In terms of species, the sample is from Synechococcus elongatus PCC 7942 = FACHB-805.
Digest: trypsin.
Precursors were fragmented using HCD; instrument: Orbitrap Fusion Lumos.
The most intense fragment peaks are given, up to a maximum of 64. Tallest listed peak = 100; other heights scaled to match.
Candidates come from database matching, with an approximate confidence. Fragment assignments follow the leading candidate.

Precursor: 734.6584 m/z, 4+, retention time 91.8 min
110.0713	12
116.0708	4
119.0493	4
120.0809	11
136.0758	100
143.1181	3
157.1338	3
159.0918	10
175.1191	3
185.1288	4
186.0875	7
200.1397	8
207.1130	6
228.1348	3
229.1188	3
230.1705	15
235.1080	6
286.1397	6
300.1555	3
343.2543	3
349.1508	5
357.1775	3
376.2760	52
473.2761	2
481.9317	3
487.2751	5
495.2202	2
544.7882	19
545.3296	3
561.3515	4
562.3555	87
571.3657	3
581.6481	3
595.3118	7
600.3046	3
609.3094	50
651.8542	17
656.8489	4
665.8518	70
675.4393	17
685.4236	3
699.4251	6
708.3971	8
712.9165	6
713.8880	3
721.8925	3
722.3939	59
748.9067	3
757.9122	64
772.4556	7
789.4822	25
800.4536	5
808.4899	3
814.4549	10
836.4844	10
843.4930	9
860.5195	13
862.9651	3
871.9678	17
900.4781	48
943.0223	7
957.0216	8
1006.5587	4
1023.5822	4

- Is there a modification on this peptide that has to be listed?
  Yes, it is modified: a TMT 6/10/11-plex tag on the N-terminus and a TMT 6/10/11-plex tag on K22.

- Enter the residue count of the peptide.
  22 residues.

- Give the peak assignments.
  376.2760 -> y1 +K[TMT6plex], 562.3555 -> y2 +W, 675.4393 -> y3 +L, 789.4822 -> y4 +N, 860.5195 -> y5 +A, 1023.5822 -> y6 +Y, 343.2543 -> b1 +[TMT6plex]-L, 571.3657 -> b3 +VE, 699.4251 -> b5 +AG, 836.4844 -> b6 +H, 487.2751 -> b7++ +H, 544.7882 -> b8++ +D, 609.3094 -> b9++ +E, 665.8518 -> b10++ +L, 722.3939 -> b11++ +L, 481.9317 -> b11+++, 757.9122 -> b12++ +A, 814.4549 -> b13++ +L, 871.9678 -> b14++ +D, 581.6481 -> b14+++, 900.4781 -> b15++ +G, 957.0216 -> b16++ +L, 545.3296 -> y2-NH3, 772.4556 -> y4-NH3, 843.4930 -> y5-NH3, 1006.5587 -> y6-NH3, 600.3046 -> b9-H2O++, 656.8489 -> b10-H2O++, 748.9067 -> b12-H2O++, 862.9651 -> b14-H2O++, 808.4899 -> a6, 157.1338 -> LA-CO internal, 185.1288 -> LA internal, 186.0875 -> AN internal, 200.1397 -> NL-CO internal, 207.1130 -> YA-CO internal, 228.1348 -> NL internal, 229.1188 -> VE internal, 235.1080 -> YA internal, 286.1397 -> LDG internal, 300.1555 -> VEA internal, 349.1508 -> YAN internal, 357.1775 -> VEAG internal, 495.2202 -> HDEL internal, 110.0713 -> immonium H, 136.0758 -> immonium Y, 159.0918 -> immonium W, 230.1705 -> intact tag

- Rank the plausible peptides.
  [TMT6plex]-LVEAGHHDELLALDGLYANLWK[TMT6plex] 0.99

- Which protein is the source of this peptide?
  ATPase (Synpcc7942_2109, Q31LD0), residues 559 to 580; number of other genes with the same peptide: 1.